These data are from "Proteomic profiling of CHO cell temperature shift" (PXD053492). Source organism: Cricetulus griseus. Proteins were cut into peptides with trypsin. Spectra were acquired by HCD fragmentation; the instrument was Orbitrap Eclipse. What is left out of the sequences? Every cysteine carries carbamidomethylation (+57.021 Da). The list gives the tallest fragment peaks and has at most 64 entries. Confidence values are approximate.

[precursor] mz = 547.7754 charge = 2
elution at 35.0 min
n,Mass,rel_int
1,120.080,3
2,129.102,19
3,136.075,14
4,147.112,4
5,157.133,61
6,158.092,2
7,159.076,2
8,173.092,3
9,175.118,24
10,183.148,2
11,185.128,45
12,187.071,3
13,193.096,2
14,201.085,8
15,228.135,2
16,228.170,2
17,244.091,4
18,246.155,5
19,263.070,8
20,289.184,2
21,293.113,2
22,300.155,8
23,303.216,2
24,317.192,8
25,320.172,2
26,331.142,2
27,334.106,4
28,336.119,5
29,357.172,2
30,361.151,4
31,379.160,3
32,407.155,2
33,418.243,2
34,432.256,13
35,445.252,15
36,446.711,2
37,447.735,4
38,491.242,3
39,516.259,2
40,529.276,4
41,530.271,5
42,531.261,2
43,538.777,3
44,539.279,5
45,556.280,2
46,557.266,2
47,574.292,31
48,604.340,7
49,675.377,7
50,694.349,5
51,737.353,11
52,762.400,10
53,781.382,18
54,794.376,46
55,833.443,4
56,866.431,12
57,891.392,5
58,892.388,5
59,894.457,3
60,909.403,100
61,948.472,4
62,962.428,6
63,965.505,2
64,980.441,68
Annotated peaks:
175.118,y1 +R
303.216,y2 +K
432.256,y3 +E
694.349,y5 +DF
781.382,y6 +S
185.128,b2 +IA
158.092,y1-NH3
446.711,y7-H2O²⁺
157.133,a2
538.777,p-H2O²⁺
120.080,imm. F
Best candidate: IAESDFEKR, probability 0.99
PTMs: none; Cleavages seen: 6 of 8; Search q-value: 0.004; Neutral mass: 1093.536 Da
Likely interfering peptide: IADGYEQAAR [z=2] - y2 246.155, b3 300.155, y3 317.192, y4 445.252, y5 574.292, y6 737.353, y7 794.376, y8 909.403, y9 980.441